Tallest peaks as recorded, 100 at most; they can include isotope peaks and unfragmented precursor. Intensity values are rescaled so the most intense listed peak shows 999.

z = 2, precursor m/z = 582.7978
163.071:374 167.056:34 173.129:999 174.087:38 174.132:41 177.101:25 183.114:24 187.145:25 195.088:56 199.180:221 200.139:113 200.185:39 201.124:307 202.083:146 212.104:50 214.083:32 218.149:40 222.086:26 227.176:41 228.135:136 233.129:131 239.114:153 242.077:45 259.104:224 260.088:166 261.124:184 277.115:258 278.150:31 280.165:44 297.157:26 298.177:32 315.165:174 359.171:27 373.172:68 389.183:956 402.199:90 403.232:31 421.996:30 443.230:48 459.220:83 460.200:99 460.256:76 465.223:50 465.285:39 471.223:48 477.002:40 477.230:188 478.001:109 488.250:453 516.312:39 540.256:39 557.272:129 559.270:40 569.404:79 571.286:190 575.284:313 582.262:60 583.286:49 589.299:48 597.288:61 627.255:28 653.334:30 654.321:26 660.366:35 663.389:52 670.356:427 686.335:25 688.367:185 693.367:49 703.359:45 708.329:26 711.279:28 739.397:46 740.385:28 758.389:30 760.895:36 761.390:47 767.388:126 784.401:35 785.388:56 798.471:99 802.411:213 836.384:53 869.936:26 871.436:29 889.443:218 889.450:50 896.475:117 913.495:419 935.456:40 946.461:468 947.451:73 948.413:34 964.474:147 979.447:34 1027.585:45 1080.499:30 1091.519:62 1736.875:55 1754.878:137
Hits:
1) DITFIDNQAK (uncertain, 55%)
Precursor neutral mass: 1163.581 Da
Explained peaks: 218.15 [y2]; 460.26 [y4]; 575.28 [y5]; 688.37 [y6]; 477.23 [b4]; 947.45 [b8]; 200.14 [y2-H2O]; 443.23 [y4-NH3]; 557.27 [y5-H2O]; 670.36 [y6-H2O]; 459.22 [b4-H2O]; 201.12 [a2]

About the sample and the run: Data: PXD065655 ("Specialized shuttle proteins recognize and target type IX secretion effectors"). Sample from Flavobacterium johnsoniae. The sample: strain: CJ1827 (streptomycin-resistant derivative of ATCC 17061); material: cell lysate; medium: Casitone Yeast Extract (CYE); extract: anti-GFP co-immunoprecipitation after DSSO cross-linking. Digestion: trypsin. Acquisition was done on Q Exactive Plus. Note that fragments of known charge are reported as if singly charged.